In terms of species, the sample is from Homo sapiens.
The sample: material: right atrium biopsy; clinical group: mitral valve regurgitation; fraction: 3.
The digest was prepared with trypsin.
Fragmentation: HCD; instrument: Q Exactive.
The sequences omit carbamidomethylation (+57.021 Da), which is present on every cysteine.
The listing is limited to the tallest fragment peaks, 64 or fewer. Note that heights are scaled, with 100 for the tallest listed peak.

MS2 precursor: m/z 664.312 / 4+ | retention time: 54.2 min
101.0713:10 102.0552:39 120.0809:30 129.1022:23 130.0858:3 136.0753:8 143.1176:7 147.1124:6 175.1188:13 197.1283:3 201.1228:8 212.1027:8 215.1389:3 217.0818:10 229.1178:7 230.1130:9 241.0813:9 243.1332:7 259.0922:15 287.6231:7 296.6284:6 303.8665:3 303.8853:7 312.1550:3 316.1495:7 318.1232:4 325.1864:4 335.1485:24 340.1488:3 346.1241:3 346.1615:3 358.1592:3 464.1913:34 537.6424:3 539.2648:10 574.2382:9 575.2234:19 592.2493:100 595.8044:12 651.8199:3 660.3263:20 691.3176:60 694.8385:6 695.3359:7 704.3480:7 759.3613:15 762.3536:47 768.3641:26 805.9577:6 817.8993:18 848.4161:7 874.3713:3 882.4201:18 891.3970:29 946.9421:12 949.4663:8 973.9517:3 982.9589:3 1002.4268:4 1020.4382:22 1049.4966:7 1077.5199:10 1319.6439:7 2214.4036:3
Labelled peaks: 175.1188: y1 +R | 335.1485: y2 +C | 464.1913: y3 +E | 592.2493: y4 +Q | 296.6284: y4^2 | 691.3176: y5 +V | 346.1615: y5^2 | 762.3536: y6 +A | 891.3970: y7 +E | 1020.4382: y8 +E | 129.1022: b2^2 +KK | 848.4161: b7 | 949.4663: b8 +T | 1077.5199: b9 +Q | 539.2648: b9^2 | 595.8044: b10^2 +L | 1319.6439: b11 +Q(deam) | 660.3263: b11^2 | 768.3641: b13^2 +SE | 817.8993: b14^2 +V | 882.4201: b15^2 +E | 946.9421: b16^2 +E | 318.1232: y2-NH3 | 574.2382: y4-H2O | 575.2234: y4-NH3 | 287.6231: y4-H2O^2 | 874.3713: y7-NH3 | 1002.4268: y8-H2O | 651.8199: b11-NH3^2 | 694.8385: b12-H2O^2 | 695.3359: b12-NH3^2 | 759.3613: b13-H2O^2 | 973.9517: b17-NH3^2 | 197.1283: internal-LT-H2O | 201.1228: internal-DL-CO | 212.1027: internal-TQ-H2O | 215.1389: internal-LT | 217.0818: internal-ES | 229.1178: internal-DL | 230.1130: internal-TQ | 241.0813: internal-EE-H2O | 243.1332: internal-LQ(deam) | 259.0922: internal-EE | 316.1495: internal-SDL | 340.1488: internal-EVE-H2O | 346.1241: internal-Q(deam)SE | 358.1592: internal-EVE | 101.0713: imm. Q | 102.0552: imm. E
Proposed sequence: KKM(ox)ESDLTQLQ(deam)SEVEEAVQECR
Estimated probability: 0.99
Mods: oxidation on M3 and deamidation on Q11
Chemical formula: C107H180N30O44S2
Calculated mass: 2653.2211 Da
Matched intensity: 88%
Bonds covered: 15 of 21
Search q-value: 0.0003
From protein: Myosin-6 (MYH6, P13533)
Taxon: Homo sapiens
Residues whose order the peaks leave open: M3-L7, S12-E13